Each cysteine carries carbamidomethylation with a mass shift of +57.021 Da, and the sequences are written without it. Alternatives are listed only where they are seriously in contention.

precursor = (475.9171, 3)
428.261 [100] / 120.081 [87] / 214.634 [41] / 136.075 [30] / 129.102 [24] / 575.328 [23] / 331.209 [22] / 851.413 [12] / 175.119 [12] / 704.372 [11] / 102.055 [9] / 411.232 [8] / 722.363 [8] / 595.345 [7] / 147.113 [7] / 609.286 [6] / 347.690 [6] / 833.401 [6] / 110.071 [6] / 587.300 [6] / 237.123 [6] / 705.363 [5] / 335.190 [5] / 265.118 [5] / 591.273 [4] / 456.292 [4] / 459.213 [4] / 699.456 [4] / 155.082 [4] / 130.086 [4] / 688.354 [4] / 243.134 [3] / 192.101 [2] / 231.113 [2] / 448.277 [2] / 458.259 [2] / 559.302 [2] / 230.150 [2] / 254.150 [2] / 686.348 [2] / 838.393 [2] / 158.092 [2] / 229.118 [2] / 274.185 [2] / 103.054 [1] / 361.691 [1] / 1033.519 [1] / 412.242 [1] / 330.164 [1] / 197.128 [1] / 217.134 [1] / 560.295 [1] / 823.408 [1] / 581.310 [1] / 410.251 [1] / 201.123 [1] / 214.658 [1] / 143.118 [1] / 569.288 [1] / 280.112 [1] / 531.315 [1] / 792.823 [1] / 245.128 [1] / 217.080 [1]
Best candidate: YTKSELEFPGVR - confident, 99%
Monoisotopic mass: 1424.7300 Da
Precursor mass error: -0.4 ppm
Cleavages seen: 9 of 11
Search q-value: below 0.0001
Observed mass: 1424.729 Da
Order not shown by the fragments: Y1-T2, S4-E5
Assignments: 102.055 -> E immonium; 120.081 -> F immonium; 136.075 -> Y immonium; 155.082 -> internal PG; 158.092 -> y(1)-NH3; 175.119 -> y(1); 214.634 -> y(4) 2+; 217.080 -> internal SE; 217.134 -> internal FP-CO; 230.150 -> internal TK; 237.123 -> a(2); 243.134 -> internal EL; 245.128 -> internal FP; 254.150 -> internal PGV; 265.118 -> b(2); 274.185 -> y(2); 330.164 -> internal SEL; 331.209 -> y(3); 361.691 -> b(6) 2+; 410.251 -> y(4)-H2O; 411.232 -> y(4)-NH3; 428.261 -> y(4); 458.259 -> internal KSEL; 575.328 -> y(5); 581.310 -> y(10) 2+; 591.273 -> b(5)-H2O; 609.286 -> b(5); 704.372 -> y(6); 722.363 -> b(6); 833.401 -> b(7)-H2O; 851.413 -> b(7); 1033.519 -> y(9)

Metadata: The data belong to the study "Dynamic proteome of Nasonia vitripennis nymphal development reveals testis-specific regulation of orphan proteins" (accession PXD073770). The sample analysed here came from Nasonia vitripennis. For digestion, trypsin was used. MS/MS acquired on Q Exactive HF.